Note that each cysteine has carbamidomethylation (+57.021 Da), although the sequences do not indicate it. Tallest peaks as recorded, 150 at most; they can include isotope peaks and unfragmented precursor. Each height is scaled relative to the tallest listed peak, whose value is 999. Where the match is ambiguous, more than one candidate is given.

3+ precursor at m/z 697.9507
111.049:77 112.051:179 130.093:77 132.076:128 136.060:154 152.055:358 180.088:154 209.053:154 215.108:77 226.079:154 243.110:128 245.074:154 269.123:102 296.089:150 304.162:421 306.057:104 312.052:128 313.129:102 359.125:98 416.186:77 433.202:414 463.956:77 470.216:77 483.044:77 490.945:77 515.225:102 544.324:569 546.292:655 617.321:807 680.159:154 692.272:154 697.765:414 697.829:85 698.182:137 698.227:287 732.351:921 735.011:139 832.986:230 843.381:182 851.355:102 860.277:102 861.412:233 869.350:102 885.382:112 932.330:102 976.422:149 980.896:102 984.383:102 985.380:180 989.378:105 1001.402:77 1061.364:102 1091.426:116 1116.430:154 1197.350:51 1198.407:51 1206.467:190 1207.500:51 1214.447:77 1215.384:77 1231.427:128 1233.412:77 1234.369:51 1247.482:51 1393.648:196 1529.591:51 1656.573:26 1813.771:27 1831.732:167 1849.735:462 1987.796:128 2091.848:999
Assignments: y2 +ER = 304.16, y3 +E = 433.20, y4 +L = 546.29, y5 +A = 617.32, y6 +D = 732.35, y7 +E = 861.41, y8 +D = 976.42, y10 +DD = 1206.47, y15 = 1849.74, b2 +NQ = 243.11, b8 = 1001.40, b9 +D = 1116.43, b10 +D = 1231.43, y3-NH3 = 416.19, y7-H2O = 843.38, y15-H2O = 1831.73, y16-NH3(2+) = 980.90, b2-NH3 = 226.08, b7-NH3 = 869.35, b8-NH3 = 984.38, prec-NH3(3+) = 692.27, prec = 2091.85, internal ENRD = 515.23
Potential peptides:
1. NQENRDEDDDEDALEER, probability 99%
Chemical formula: C79H122N26O41 | Calculated monoisotopic mass: 2090.8261 Da | Mass error: +2.0 ppm | Explained intensity: 52% | Backbone bonds with an ion: 10 of 16 | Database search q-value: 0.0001

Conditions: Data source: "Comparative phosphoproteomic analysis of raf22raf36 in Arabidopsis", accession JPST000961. The sample comes from Arabidopsis thaliana. Peptides were generated by digestion with trypsin. What were the spectra measured on? TripleTOF 5600.